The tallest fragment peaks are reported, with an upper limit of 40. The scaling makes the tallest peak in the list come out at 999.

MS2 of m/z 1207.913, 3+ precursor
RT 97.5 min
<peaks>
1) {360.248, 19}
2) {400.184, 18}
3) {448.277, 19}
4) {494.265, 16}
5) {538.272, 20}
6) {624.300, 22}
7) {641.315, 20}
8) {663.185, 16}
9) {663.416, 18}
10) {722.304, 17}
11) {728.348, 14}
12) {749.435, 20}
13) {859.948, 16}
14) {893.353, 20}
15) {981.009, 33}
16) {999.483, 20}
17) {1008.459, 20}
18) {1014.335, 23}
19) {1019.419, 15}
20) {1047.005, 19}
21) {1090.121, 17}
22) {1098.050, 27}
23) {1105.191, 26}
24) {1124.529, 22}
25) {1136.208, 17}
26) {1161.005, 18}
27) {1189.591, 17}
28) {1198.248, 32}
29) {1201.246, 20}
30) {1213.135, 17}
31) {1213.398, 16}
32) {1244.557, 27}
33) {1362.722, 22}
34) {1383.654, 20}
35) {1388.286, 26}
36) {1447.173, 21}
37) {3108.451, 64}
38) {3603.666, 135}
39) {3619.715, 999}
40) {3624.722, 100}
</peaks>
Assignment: VDNALQSGN[Deamidated]SQESVTEQDSKDSTYSLSSTLTLSK as its M+1 isotope (weak); VDNALQSGNSQESVTEQ[Deamidated]DSKDSTYSLSSTLTLSK as its M+1 isotope (very weak)
Observed mass: 3620.717 Da (M+1 peak)
Identified fragments, taking the likeliest candidate: 448.277 y(4) | 749.435 y(7) +STL | 1447.173 y(27)(2+) | 3108.451 y(29) +QS | 1136.208 y(32)(3+) +NAL | 400.184 b(4) | 641.315 b(6) +LQ | 728.348 b(7) +S | 1244.557 b(12) | 1161.005 b(22)(2+) | 624.300 b(6)-NH3

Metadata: Digestion was done with trypsin. Recorded on Q Exactive.